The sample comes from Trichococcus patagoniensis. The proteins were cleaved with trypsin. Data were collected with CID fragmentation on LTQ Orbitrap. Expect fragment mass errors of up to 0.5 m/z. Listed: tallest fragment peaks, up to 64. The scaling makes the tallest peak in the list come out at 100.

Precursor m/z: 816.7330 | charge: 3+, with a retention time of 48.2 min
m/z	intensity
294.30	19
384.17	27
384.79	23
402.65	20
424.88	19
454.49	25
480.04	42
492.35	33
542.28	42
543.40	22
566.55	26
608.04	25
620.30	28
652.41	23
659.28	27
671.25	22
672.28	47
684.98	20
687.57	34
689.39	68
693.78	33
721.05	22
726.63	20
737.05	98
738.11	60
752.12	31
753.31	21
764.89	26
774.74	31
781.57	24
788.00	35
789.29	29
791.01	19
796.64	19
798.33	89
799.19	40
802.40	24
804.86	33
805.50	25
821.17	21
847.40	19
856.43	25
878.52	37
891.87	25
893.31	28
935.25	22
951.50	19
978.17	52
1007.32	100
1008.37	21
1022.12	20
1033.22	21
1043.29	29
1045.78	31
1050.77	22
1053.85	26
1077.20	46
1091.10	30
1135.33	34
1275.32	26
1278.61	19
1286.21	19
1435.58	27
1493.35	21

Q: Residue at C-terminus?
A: Leucine or isoleucine, written L/I.

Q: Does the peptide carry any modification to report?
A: No, nothing to report.

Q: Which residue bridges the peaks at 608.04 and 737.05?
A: With a residue mass of 129.04, glutamate (E) matches the gap of 129.01.

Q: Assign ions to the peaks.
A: y4+ at 480.04; y5+ +Q at 608.04; y6+ +E at 737.05; y12++ at 721.05; y16++ at 951.50; y18++ +AA at 1022.12; b9+ at 1007.32; b10+ +Q at 1135.33; b13+ +AND at 1435.58; b15++ +YL at 856.43; b18++ +EQH at 1053.85; b15-H2O++ at 847.40; y6+ iso1 at 738.11; b9+ iso1 at 1008.37

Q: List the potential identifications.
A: IYQAAFALEQANDYLEQHPNL
ID confidence: 99%